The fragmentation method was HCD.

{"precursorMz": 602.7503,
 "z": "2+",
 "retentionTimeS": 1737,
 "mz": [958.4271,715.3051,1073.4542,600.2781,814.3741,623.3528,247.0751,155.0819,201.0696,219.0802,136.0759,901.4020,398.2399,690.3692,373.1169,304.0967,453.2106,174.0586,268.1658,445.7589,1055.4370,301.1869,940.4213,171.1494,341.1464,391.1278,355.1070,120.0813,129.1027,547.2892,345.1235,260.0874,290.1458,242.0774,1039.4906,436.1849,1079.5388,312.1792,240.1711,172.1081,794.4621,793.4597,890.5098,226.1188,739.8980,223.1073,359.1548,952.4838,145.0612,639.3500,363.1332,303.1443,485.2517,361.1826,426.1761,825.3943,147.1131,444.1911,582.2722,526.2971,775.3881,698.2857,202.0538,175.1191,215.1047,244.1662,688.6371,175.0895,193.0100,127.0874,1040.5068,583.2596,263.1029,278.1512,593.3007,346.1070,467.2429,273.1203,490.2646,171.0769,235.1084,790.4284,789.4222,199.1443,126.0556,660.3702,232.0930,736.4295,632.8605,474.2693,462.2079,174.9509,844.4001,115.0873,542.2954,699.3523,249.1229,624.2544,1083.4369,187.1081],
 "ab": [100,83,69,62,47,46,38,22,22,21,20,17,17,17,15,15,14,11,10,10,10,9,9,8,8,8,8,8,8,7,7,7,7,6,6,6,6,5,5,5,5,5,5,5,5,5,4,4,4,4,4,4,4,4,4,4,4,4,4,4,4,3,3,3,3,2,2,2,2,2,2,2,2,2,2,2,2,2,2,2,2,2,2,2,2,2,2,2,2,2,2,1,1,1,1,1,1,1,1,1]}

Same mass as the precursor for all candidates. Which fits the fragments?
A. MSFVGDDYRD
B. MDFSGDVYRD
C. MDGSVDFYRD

Option C, MDGSVDFYRD. Count the b and y ions that match: 4 for A, 5 for B and 11 for C.

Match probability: 0.99
Peaks accounted for: 958.43 is y8, 715.31 is y5, 1073.45 is y9, 600.28 is y4, 814.37 is y6, 247.08 is b2, 219.08 is a2, 136.08 is imm(Y), 901.40 is y7, 373.12 is b4-18, 304.10 is b3, 453.21 is y3, 1055.44 is y9-18, 940.42 is y8-18, 391.13 is b4, 120.08 is imm(F), 260.09 is internal DGS, 290.15 is y2, 242.08 is internal DGS-18, 436.18 is y3-17, 359.15 is internal DGSV, 145.06 is internal GS, 363.13 is a4, 582.27 is y4-18, 215.10 is internal VD, 263.10 is internal DF, 467.24 is internal FYR, 273.12 is y2-17, 235.11 is internal DF-28, 187.11 is internal SV